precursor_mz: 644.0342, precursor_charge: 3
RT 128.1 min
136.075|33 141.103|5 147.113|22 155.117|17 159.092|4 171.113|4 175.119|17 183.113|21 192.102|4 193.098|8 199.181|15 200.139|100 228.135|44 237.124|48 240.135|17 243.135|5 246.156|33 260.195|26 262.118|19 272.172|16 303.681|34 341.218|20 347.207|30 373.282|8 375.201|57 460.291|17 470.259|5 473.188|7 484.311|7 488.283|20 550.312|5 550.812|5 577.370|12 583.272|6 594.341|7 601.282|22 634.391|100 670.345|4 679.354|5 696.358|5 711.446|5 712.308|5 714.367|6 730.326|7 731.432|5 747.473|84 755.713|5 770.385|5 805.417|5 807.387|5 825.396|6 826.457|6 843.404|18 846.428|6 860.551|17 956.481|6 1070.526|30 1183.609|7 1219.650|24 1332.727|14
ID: NLIEKIDDEIIGGFIIK - very strong
PTMs: none | Elemental formula: C89H148N20O27 | Calculated monoisotopic mass: 1929.0823 Da | Error: -0.8 ppm | Matched intensity: 56% | Cleavages seen: 13 of 16 | Source protein: ATP synthase subunit delta (atpH, P95786) | Position in protein: 140-156 | Organism: Streptococcus mutans | Measured neutral mass: 1929.081 Da
Matched peaks: 147.113 y1; 260.195 y2; 373.282 y3; 577.370 y5; 634.391 y6; 747.473 y7; 860.551 y8; 1219.650 y11; 1332.727 y12; 228.135 b2; 341.218 b3; 470.259 b4; 711.446 b6; 826.457 b7; 1070.526 b9; 1183.609 b10; 200.139 a2; 171.113 IG internal; 243.135 IE internal; 262.118 GGF internal; 375.201 IGGF internal; 473.188 IDDE internal; 484.311 LIEK internal

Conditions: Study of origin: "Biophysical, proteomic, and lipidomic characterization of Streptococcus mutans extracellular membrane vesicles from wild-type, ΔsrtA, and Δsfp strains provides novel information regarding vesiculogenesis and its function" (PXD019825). Taxon: Streptococcus mutans serotype C. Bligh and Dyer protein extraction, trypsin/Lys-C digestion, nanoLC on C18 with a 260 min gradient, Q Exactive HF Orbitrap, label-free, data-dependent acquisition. Recorded for this sample: material: cytoplasmic membrane; medium: Terleckyj defined medium; genotype: wild type. Proteins were subjected to digestion with trypsin. The mass spectrometer was Q Exactive HF.